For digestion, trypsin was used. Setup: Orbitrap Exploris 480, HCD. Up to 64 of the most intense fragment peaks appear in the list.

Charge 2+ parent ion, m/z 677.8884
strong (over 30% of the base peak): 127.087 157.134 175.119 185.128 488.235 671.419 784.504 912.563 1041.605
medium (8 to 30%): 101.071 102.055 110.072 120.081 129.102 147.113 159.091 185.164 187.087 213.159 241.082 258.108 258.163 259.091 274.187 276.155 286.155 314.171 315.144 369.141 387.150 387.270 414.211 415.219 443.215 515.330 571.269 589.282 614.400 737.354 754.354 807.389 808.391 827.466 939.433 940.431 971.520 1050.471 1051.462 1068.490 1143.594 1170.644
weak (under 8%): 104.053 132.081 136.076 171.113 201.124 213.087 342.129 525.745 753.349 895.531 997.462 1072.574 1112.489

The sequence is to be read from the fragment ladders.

For the precursor at m/z 677.8884 in charge state 2+, the neutral mass is 1353.762 Da.

The y ladder begins at 19.018 (water plus a proton) and is read from the C-terminus:
y1 175.119: +156.101 = R
y2 274.187: +99.068 = V
y3 387.270: +113.083 = L/I
y4 515.330: +128.060 = Q
y5 614.400: +99.070 = V
y6 671.419: +57.019 = G
y7 784.504: +113.085 = L/I
y8 912.563: +128.059 = Q
y9 1041.605: +129.042 = E
y10 1170.644: +129.039 = E
From the last y ion to the whole peptide (MH+): 184.13 = tentatively A + L/I, order unknown

b ions read from the N-terminal end; the starting point is a proton (1.007):
b2 185.128: +184.121 = tentatively A + L/I, order unknown
b3 314.171: +129.043 = E
b4 443.215: +129.044 = E
b5 571.269: +128.054 = Q

From these steps alone: [184.121]EEQLGVQLVR. Any L could be I.

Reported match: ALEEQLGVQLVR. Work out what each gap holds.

Gap 184.121 -> AL (184.121)
Its calculated mass is 1353.762 Da, and the precursor gives 1353.762.

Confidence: 0.99
Peaks accounted for: y1 175.119 | y2 274.187 | y3 387.270 | y4 515.330 | y5 614.400 | y6 671.419 | y7 784.504 | y8 912.563 | y9 1041.605 | y10 1170.644 | b2 185.128 | b3 314.171 | b4 443.215 | b5 571.269 | y8-NH3 895.531 | a2 157.134 | a4 415.219 | internal LG 171.113 | internal LV-CO 185.164 | internal LV 213.159 | internal EE-H2O 241.082 | internal EQ 258.108 | internal EE 259.091 | internal EEQ-H2O 369.141 | internal EEQ 387.150 | immonium Q 101.071 | immonium E 102.055
Likely interfering peptide: VWQMAFTPDEK [z=2] - y1 147.113 | y2 276.155 | b2 286.155 | b3 414.211 | y4 488.235 | y5 589.282 | y7 807.389